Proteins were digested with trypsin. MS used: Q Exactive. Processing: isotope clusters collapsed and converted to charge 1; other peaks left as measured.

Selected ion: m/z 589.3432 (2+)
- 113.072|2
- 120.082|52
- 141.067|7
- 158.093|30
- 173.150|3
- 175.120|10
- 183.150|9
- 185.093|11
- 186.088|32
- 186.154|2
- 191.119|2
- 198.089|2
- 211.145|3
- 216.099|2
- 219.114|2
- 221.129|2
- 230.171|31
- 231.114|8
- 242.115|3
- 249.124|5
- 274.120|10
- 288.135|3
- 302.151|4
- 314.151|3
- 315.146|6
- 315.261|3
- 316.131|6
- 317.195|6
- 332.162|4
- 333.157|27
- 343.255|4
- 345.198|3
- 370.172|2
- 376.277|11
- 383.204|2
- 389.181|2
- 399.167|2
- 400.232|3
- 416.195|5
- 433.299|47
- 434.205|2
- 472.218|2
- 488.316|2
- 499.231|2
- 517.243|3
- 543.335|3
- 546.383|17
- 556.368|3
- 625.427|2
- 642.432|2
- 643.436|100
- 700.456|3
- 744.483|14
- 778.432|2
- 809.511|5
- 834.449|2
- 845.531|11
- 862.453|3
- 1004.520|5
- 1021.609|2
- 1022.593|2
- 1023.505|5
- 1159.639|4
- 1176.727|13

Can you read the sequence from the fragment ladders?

Given a precursor m/z of 589.3432 and a charge of 2+, the neutral mass equals 1176.672 Da.

With water plus a proton (19.018) as the starting point, the y ladder from the C-terminus reads:
y1 376.277: +357.259 = K(+229.16)
y2 433.299: +57.022 = G
y3 546.383: +113.084 = L/I
y4 643.436: +97.053 = P
y5 744.483: +101.047 = T
y6 845.531: +101.048 = T
Last y ion to MH+: 332.15 = a stretch of undetermined residues

Take a proton (1.007) as the start and read the b series from the N-terminus:
b2 186.088: +185.081 = a gap that could be A + N, or G + Q
b3 333.157: +147.069 = F
b4 434.205: +101.048 = T

Reading, N- to C-terminus: <gap 185.081>FTTPLGK(tmt) (unresolved stretches are given as masses). Leu and Ile weigh the same, so both are written L.

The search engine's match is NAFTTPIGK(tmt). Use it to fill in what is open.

- NA: calculated 185.080, observed 185.081
Whole peptide: calculated 1176.671 Da, measured 1176.672.

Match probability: 99%
Fragment annotation: 120.082 = imm(F), 158.093 = a2, 183.150 = internal-PI-CO, 186.088 = b2, 191.119 = internal-AF-CO, 211.145 = internal-PI, 219.114 = internal-AF, 221.129 = internal-FT-CO, 230.171 = cleaved tag, 231.114 = internal-FT-H2O, 249.124 = internal-FT, 315.146 = b3-H2O, 316.131 = b3-NH3, 333.157 = b3, 376.277 = y1, 416.195 = b4-H2O, 433.299 = y2, 434.205 = b4, 517.243 = b5-H2O, 546.383 = y3, 625.427 = y4-H2O, 643.436 = y4, 744.483 = y5, 845.531 = y6